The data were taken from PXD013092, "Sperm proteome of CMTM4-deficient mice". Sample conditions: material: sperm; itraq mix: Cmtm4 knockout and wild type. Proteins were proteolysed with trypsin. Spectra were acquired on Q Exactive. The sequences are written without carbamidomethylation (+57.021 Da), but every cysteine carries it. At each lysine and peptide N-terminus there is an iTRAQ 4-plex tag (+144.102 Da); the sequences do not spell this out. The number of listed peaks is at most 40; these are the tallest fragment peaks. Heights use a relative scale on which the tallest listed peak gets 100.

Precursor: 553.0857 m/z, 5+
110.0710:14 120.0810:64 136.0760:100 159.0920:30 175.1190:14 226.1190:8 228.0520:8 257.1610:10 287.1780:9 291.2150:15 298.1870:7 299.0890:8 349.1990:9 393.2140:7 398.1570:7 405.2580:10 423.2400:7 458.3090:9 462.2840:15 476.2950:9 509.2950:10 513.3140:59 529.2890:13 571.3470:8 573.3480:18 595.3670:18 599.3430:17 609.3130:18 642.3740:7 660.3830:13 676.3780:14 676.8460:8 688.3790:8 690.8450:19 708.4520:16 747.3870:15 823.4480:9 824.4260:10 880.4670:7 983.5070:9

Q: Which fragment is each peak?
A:
110.0710 immonium H
120.0810 immonium F
136.0760 immonium Y
175.1190 y1
226.1190 int PQ
257.1610 y4^2+
509.2950 b3
513.3140 y4
609.3130 b9^2+
676.3780 y5
690.8450 b10^2+
747.3870 b11^2+
823.4480 y6
824.4260 b13^2+
880.4670 y7
983.5070 b7

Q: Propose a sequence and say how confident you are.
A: HNLFTPEPHYIPGYAGFYPQLR 99%

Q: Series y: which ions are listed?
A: y1, y4, y5, y6 and y7.

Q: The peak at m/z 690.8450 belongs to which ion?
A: m/z 690.8450 is due to b10^2+, that is, the first 10 residues (HNLFTPEPHY), charge 2+.